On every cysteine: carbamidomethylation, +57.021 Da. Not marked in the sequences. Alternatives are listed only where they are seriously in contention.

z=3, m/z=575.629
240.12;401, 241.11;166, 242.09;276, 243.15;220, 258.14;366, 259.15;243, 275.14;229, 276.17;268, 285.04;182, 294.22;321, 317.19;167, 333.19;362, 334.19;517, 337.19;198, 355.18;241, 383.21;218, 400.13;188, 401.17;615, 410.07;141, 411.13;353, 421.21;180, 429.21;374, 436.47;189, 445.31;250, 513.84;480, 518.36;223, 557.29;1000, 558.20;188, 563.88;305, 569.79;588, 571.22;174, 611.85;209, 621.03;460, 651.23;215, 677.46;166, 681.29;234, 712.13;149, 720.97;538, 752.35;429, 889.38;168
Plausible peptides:
1. QGVSIVDHHTAASQFK	99%
Chemical formula: C75H117N23O24
Share of listed intensity explained: 40%
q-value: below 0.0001
Residues the ladder does not order: Q1-V3, A11-Q14, F15-K16
Peak annotations: y2 at 294.22; y6 at 651.23; y7 at 752.35; y8 at 889.38; y8(2+) at 445.31; y9(2+) at 513.84; y10(2+) at 571.22; y11(2+) at 621.03; y12(2+) at 677.46; y13(2+) at 720.97; b3 at 285.04; y2-18 at 276.17; y11-18(2+) at 611.85; b4-17 at 355.18; b7-18 at 681.29; precursor-18(3+) at 569.79

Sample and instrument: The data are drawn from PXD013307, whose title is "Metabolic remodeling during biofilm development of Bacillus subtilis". This one is from Bacillus subtilis subsp. subtilis NCIB 3610 = ATCC 6051 = DSM 10. Recorded for this sample: strain: NCIB 3610; material: pellicle biofilm cells; time: 32 h. Protein digestion was performed with trypsin. MS/MS fragmentation: HCD. Fragment masses are of low resolution, good to about 0.5 m/z.